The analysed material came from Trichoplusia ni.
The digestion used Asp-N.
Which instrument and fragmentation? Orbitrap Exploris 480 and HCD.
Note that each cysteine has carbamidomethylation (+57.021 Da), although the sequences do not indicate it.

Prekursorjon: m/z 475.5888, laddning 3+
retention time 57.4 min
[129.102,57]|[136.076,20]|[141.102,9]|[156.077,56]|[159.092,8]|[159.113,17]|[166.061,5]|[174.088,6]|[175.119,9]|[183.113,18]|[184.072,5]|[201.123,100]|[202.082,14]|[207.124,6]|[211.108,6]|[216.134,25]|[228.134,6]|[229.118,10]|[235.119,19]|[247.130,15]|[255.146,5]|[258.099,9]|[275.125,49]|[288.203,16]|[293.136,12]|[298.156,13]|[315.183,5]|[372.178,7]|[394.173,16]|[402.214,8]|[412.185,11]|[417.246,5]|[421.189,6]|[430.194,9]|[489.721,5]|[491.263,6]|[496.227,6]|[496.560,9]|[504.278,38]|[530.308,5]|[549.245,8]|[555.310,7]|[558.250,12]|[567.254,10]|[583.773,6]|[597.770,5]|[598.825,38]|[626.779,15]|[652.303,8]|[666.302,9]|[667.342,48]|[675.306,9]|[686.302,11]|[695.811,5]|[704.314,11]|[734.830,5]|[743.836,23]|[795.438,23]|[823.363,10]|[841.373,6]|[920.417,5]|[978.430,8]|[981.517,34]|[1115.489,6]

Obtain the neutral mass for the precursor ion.
The value is 1423.745 Da, the product of (m/z − 1.00728) and 3.

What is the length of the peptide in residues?
A total of 11 residues.

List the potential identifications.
{"DLSKWKYSELR": 0.99}

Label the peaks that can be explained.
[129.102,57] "unknown"|[136.076,20] "imm(Y)"|[141.102,9] "unknown"|[156.077,56] "unknown"|[159.092,8] "imm(W)"|[159.113,17] "unknown"|[166.061,5] "unknown"|[174.088,6] "unknown"|[175.119,9] "y(1)+"|[183.113,18] "unknown"|[184.072,5] "unknown"|[201.123,100] "a(2)+"|[202.082,14] "unknown"|[207.124,6] "unknown"|[211.108,6] "b(2)-H2O+"|[216.134,25] "unknown"|[228.134,6] "unknown"|[229.118,10] "b(2)+"|[235.119,19] "unknown"|[247.130,15] "unknown"|[255.146,5] "unknown"|[258.099,9] "unknown"|[275.125,49] "unknown"|[288.203,16] "y(2)+"|[293.136,12] "unknown"|[298.156,13] "unknown"|[315.183,5] "unknown"|[372.178,7] "unknown"|[394.173,16] "unknown"|[402.214,8] "int(SKW)"|[412.185,11] "unknown"|[417.246,5] "y(3)+"|[421.189,6] "unknown"|[430.194,9] "unknown"|[489.721,5] "unknown"|[491.263,6] "y(7)++"|[496.227,6] "unknown"|[496.560,9] "unknown"|[504.278,38] "y(4)+"|[530.308,5] "int(SKWK)"|[549.245,8] "unknown"|[555.310,7] "y(8)++"|[558.250,12] "unknown"|[567.254,10] "unknown"|[583.773,6] "unknown"|[597.770,5] "unknown"|[598.825,38] "y(9)++"|[626.779,15] "unknown"|[652.303,8] "unknown"|[666.302,9] "unknown"|[667.342,48] "y(5)+"|[675.306,9] "unknown"|[686.302,11] "unknown"|[695.811,5] "unknown"|[704.314,11] "unknown"|[734.830,5] "unknown"|[743.836,23] "unknown"|[795.438,23] "y(6)+"|[823.363,10] "unknown"|[841.373,6] "unknown"|[920.417,5] "unknown"|[978.430,8] "unknown"|[981.517,34] "y(7)+"|[1115.489,6] "unknown"

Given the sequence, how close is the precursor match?
From the calculated m/z, 475.5893, an error of -1.0 ppm follows.